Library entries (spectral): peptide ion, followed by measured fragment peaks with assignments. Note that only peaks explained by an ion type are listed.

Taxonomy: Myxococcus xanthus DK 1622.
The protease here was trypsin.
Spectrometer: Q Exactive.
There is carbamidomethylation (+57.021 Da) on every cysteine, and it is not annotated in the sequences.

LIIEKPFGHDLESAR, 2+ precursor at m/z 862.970
{175.119, 5} (y1),
{199.181, 21} (a2),
{215.138, 3} (internal-IE-CO),
{227.175, 41} (b2),
{240.134, 27} (internal-EK-H2O),
{243.134, 12} (internal-IE),
{258.145, 7} (internal-EK),
{333.187, 7} (y3),
{340.260, 14} (b3),
{356.218, 7} (internal-IIE),
{371.231, 5} (internal-IEK),
{441.308, 4} (a4),
{462.233, 1} (y4),
{469.302, 8} (b4),
{564.775, 11} (y10^2),
{575.315, 12} (y5),
{597.397, 1} (b5),
{619.823, 2} (y11-H2O^2),
{628.823, 14} (y11^2),
{684.339, 1} (y12-H2O^2),
{690.343, 4} (y6),
{693.342, 4} (y12^2),
{749.886, 10} (y13^2),
{806.430, 3} (y14^2),
{827.398, 5} (y7),
{853.959, 2} (p-H2O^2),
{884.424, 6} (y8),
{1031.492, 6} (y9),
{1110.532, 3} (y10-H2O),
{1111.525, 4} (y10-NH3),
{1128.543, 100} (y10),
{1150.627, 2} (b10),
{1256.637, 10} (y11),
{1385.675, 9} (y12),
{1498.764, 5} (y13)
Confidence: 99%

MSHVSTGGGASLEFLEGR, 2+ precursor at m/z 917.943
{175.119, 9} (y1),
{209.140, 15} (internal-HV-CO),
{225.099, 6} (internal-SH),
{232.141, 17} (y2),
{237.134, 17} (internal-HV),
{324.166, 7} (internal-SHV),
{338.129, 30} (b3-H2O),
{356.139, 82} (b3),
{361.183, 6} (y3),
{427.213, 18} (a4),
{437.199, 3} (b4-H2O),
{455.207, 30} (b4),
{474.271, 2} (y4),
{524.231, 6} (b5-H2O),
{542.241, 13} (b5),
{621.340, 7} (y5),
{625.275, 8} (b6-H2O),
{643.289, 3} (b6),
{750.382, 3} (y6),
{757.326, 2} (b8),
{808.901, 14} (y16^2),
{950.499, 9} (y8),
{1078.561, 7} (y10),
{1135.576, 14} (y11),
{1192.596, 33} (y12),
{1275.637, 2} (y13-H2O),
{1293.641, 28} (y13),
{1362.677, 3} (y14-H2O),
{1380.677, 100} (y14),
{1479.746, 35} (y15)
Confidence: 99%